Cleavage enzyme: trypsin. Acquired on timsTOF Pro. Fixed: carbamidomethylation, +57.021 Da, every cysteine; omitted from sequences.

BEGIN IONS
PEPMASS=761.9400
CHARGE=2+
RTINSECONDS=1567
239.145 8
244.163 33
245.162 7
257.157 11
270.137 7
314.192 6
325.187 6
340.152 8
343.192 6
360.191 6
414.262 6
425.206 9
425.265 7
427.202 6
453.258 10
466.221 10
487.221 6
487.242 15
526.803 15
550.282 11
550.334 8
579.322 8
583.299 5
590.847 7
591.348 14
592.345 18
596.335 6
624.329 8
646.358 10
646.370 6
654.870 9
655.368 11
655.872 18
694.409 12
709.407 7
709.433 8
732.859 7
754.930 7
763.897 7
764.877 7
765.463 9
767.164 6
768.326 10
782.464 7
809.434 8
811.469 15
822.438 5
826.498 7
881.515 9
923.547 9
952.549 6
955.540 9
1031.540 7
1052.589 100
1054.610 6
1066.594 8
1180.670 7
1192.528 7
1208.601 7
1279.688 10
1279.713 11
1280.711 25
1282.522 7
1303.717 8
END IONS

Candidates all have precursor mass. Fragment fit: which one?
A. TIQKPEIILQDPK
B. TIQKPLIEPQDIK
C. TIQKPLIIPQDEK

A fits best.

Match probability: 99%
Assignments: 244.163 y2 | 487.242 y4 | 826.498 y7 | 955.540 y8 | 1052.589 y9 | 526.803 y9^2 | 1180.670 y10 | 590.847 y10^2 | 654.870 y11^2 | 343.192 b3 | 923.547 b8 | 1279.713 b11 | 583.299 y5-17 | 646.370 y11-17^2 | 325.187 b3-18 | 550.334 b5-18 | 694.409 internal-PEIILQ | 655.368 y11^2+i | 655.872 y11^2+2i